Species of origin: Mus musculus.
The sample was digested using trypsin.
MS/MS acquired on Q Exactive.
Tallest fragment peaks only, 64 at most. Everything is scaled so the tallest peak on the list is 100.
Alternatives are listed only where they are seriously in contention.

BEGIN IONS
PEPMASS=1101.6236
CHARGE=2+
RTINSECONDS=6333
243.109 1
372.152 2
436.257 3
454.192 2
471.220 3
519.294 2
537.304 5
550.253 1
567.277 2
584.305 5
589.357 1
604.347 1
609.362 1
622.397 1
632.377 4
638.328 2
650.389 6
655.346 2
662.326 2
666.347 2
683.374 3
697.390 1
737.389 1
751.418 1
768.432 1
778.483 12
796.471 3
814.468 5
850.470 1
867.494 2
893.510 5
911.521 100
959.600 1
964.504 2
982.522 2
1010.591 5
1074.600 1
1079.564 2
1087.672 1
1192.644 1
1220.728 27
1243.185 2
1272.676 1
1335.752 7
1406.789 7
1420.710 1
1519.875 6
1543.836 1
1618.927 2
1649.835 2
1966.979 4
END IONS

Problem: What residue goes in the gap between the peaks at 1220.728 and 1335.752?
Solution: The difference is 115.024, which corresponds to aspartate (D), residue mass 115.027.

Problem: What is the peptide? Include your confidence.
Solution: LVNQEVLADPLVPPQLTIKD, probability 0.99

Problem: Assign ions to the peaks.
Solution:
243.11  int NQ
372.15  int NQE
436.26  int PPQL
471.22  int VNQE
537.30  int PPQLT
567.28  b(5)-NH3
584.31  b(5)
589.36  y(5)
632.38  int PLVPPQ
650.39  int PPQLTI
666.35  b(6)-NH3
683.37  b(6)
814.47  y(7)
850.47  b(8)-NH3
867.49  b(8)
893.51  y(8)-H2O
911.52  y(8)
964.50  b(9)-H2O
982.52  b(9)
1010.59  y(9)
1079.56  b(10)
1220.73  y(11)
1335.75  y(12)
1406.79  y(13)
1519.88  y(14)

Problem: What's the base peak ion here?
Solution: The annotation at m/z 911.521 is y(8), which stands for the last 8 residues (PPQLTIKD), charge 1+.

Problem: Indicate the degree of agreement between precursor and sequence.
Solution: We calculate m/z 1101.6226, so the error is +0.9 ppm.

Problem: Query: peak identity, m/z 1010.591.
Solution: The m/z 1010.591 peak is y(9), meaning the last 9 residues (VPPQLTIKD), charge 1+.

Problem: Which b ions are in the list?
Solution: b5, b6, b8, b9 and b10.